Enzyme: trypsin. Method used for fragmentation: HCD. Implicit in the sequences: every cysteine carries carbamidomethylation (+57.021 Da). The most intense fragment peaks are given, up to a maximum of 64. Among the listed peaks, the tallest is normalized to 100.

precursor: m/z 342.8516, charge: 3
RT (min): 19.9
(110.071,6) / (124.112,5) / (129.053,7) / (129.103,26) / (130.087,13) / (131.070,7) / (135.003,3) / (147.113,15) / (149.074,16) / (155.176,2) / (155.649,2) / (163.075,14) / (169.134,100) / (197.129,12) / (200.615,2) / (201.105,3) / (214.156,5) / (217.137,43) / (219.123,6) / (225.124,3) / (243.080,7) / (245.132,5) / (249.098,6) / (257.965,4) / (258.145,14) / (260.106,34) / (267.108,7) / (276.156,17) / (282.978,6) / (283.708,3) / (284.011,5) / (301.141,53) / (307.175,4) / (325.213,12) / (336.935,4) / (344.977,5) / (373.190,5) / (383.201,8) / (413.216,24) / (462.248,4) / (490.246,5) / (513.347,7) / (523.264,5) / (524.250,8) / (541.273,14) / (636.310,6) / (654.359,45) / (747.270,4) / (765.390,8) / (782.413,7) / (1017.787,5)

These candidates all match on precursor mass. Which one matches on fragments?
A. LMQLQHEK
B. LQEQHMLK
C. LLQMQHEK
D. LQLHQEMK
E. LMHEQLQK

A
b and y ions that find a matching peak: 8 for A, 2 for B, 4 for C, 1 for D and 3 for E.

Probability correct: 0.99
Matched peaks:
654.359	y5
217.137	a2
129.103	y1-H2O
413.216	y3
276.156	y2
147.113	y1
258.145	y2-H2O
541.273	y4
130.087	y1-NH3
383.201	y6-NH3²⁺
765.390	y6-NH3
524.250	y4-NH3
782.413	y6
110.071	immonium H
373.190	b3
523.264	y4-H2O
245.132	b2